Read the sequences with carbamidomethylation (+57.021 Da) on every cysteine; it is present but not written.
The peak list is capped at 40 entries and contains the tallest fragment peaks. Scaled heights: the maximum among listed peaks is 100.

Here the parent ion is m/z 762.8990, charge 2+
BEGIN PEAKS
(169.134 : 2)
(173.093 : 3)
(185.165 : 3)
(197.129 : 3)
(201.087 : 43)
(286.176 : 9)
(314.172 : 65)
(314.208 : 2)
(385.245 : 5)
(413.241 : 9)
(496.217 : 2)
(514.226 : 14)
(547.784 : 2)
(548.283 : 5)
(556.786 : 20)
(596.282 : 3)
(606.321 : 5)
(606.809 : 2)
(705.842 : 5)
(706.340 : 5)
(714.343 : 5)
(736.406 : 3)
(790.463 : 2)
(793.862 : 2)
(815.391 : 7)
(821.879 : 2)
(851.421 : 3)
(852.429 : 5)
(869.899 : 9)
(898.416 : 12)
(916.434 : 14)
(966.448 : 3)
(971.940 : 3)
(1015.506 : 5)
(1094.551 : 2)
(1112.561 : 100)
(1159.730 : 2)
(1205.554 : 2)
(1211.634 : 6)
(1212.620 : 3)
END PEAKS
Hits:
- AEIVPVTTTVHDDK: 0.99
Molecular formula: C66H109N17O24
Matched intensity: 81%
Cleavages seen: 8 of 13
From protein: 3-ketoacyl-CoA thiolase, peroxisomal (ACAA1, P09110)
Location: 221-234
Measured neutral mass: 1523.783 Da
Order taken from the database: A1-E2, T9-V10, H11-K14
Ions assigned:
internal-VP-CO	169.134
a2	173.093
internal-VP	197.129
b2	201.087
a3	286.176
b3	314.172
a4	385.245
b4	413.241
y4-H2O	496.217
y4	514.226
y10-H2O 2+	547.784
y10 2+	556.786
y11 2+	606.321
y6	714.343
y7	815.391
y8	916.434
y9	1015.506
y10-H2O	1094.551
y10	1112.561
y11	1211.634

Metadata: Material from Homo sapiens was analysed. Fragmentation method: HCD.